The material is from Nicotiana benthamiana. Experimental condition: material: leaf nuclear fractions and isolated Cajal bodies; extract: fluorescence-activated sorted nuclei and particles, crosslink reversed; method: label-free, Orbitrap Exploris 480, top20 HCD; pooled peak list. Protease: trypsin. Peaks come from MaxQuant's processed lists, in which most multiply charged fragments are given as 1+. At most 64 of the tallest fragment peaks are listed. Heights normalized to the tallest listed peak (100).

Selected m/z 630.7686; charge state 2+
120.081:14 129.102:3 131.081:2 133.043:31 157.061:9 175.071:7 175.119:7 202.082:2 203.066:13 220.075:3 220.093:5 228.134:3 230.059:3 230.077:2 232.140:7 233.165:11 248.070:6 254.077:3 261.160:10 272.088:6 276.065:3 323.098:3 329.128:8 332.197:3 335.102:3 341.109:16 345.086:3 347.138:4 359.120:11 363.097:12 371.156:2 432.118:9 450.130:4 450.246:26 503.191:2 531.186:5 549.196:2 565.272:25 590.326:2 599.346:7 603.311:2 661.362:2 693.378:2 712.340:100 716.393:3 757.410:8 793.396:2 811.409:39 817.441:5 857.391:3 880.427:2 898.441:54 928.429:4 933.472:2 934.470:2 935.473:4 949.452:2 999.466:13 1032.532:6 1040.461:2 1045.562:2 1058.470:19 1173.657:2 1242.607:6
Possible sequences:
- SDC(cam)SVFDAFGR 0.99
Mods: carbamidomethylation on C3
Elemental formula: C53H77N15O19S
Backbone bonds with an ion: 8 of 10
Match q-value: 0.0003
Precursor neutral mass: 1259.523 Da
Stretches of unproven order: S1-D2, A8-F9
Assigned peaks:
120.081,Imm-F
133.043,Imm-C(cam)
175.071,a(2)
175.119,y(1)
203.066,b(2)
220.075,int C(cam)S-CO
230.059,int C(cam)S-H2O
232.140,y(2)
248.070,int C(cam)S
276.065,int DC(cam)
329.128,int C(cam)SV-H2O
335.102,a(3)
345.086,b(3)-H2O
347.138,int C(cam)SV
363.097,b(3)
432.118,b(4)-H2O
450.130,b(4)
450.246,y(4)
531.186,b(5)-H2O
549.196,b(5)
565.272,y(5)
712.340,y(6)
793.396,y(7)-H2O
811.409,y(7)
880.427,y(8)-H2O
898.441,y(8)
1040.461,y(9)-H2O
1058.470,y(9)